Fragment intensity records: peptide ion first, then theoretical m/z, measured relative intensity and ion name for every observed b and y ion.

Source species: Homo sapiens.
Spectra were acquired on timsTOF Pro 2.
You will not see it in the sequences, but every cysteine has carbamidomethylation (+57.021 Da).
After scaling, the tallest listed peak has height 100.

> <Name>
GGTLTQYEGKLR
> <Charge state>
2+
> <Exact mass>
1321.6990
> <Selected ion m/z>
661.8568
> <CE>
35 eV
mz	I(rel)	Ion
216.098	75	b3
288.203	29	y2
416.298	58	y3
430.230	100	b5
473.319	91	y4
558.288	89	b6
602.362	80	y5
765.425	69	y6
850.394	60	b8
893.484	48	y7
994.532	89	y8
1035.510	29	b10
1107.616	32	y9
1148.595	31	b11

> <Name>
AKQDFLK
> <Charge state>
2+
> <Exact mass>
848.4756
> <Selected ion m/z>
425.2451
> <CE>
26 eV
mz	I(rel)	Ion
200.139	15	b2
260.197	18	y2
328.198	34	b3
407.265	48	y3
443.225	22	b4
522.292	39	y4
590.293	19	b5
650.351	100	y5
703.377	15	b6
778.446	24	y6

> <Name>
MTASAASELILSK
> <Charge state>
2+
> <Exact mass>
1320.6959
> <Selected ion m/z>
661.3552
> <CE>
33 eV
mz	I(rel)	Ion
234.145	40	y2
304.133	31	b3
347.229	55	y3
391.165	57	b4
460.313	52	y4
462.202	46	b5
533.239	10	b6
573.397	24	y5
620.271	23	b7
702.440	43	y6
749.313	26	b8
789.472	69	y7
860.509	100	y8
862.398	21	b9
931.546	67	y9
975.482	5	b10
1018.578	49	y10
1088.566	18	b11
1089.615	77	y11
1175.598	37	b12
1190.663	18	y12

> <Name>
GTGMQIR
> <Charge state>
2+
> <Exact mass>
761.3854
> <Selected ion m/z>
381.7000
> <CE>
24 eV
mz	I(rel)	Ion
288.203	9	y2
347.138	6	b4
416.262	29	y3
547.302	24	y4
588.281	12	b6
604.324	100	y5
705.371	2	y6

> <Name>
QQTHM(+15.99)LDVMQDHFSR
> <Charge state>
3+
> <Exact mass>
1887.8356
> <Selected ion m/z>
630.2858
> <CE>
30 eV
mz	I(rel)	Ion
262.151	25	y2
331.156	41	y5(2+)
358.172	33	b3
395.186	49	y6(2+)
409.219	32	y3
435.692	24	b7(2+)
460.706	25	y7(2+)
485.227	24	b8(2+)
495.231	33	b4
510.240	24	y8(2+)
546.278	36	y4
567.753	25	y9(2+)
614.776	21	b10(2+)
624.296	11	y10(2+)
661.305	46	y5
672.290	17	b11(2+)
697.813	9	y11(2+)
740.819	24	b12(2+)
755.350	10	b6
766.343	48	y12(2+)
789.364	100	y6
816.867	52	y13(2+)
870.377	21	b7
880.896	21	y14(2+)
920.404	41	y7
969.446	23	b8
1019.473	4	y8
1100.486	25	b9
1134.500	20	y9
1228.545	21	b10
1247.584	17	y10
1343.572	8	b11

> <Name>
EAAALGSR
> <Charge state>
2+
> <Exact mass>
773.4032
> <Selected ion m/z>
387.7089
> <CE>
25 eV
mz	I(rel)	Ion
262.151	22	y2
272.124	47	b3
319.172	67	y3
432.257	68	y4
503.294	59	y5
574.331	100	y6
645.368	5	y7